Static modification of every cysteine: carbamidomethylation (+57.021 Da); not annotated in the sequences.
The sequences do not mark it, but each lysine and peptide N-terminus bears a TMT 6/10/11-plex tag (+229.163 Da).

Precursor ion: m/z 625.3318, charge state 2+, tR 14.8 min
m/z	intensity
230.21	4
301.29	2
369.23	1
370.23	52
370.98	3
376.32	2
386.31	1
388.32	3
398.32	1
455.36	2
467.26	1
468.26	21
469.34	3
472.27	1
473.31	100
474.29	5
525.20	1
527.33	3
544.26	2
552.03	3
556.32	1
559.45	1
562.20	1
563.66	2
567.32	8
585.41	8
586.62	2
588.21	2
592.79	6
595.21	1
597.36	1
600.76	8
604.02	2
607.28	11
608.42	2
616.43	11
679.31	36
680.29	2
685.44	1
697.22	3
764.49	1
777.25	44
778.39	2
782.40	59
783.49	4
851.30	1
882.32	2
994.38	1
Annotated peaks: 376.32 [y1 +K], 473.31 [y2 +P], 588.21 [y3 +D], 782.40 [y5 +PP], 301.29 [b1 +A], 468.26 [b2 +S[Phospho]], 777.25 [b5 +PPD], 370.23 [b2-H3PO4], 467.26 [b3-H3PO4], 679.31 [b5-H3PO4], 616.43 [parent-H2O^2], 469.34 [b2 isotope], 474.29 [y2 isotope], 680.29 [b5-H3PO4 isotope], 778.39 [b5 isotope], 783.49 [y5 isotope]
Matches: {"AS[Phospho]PPDPK": "high, 99%"}
Molecular formula: C47[13C]8H91N10[15N]2O18P
Cleavages seen: 5 of 6
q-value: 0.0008
Observed mass: 1248.649 Da

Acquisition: Species: Homo sapiens. Sample conditions: strain: HEK293T; material: cells; extract: phosphopeptide enrichment (Fe-NTA); fraction: 4. Digestion: trypsin. Instrument: Orbitrap Fusion Lumos (fragmentation by CID). Fragment masses are of low resolution, good to about 0.5 m/z.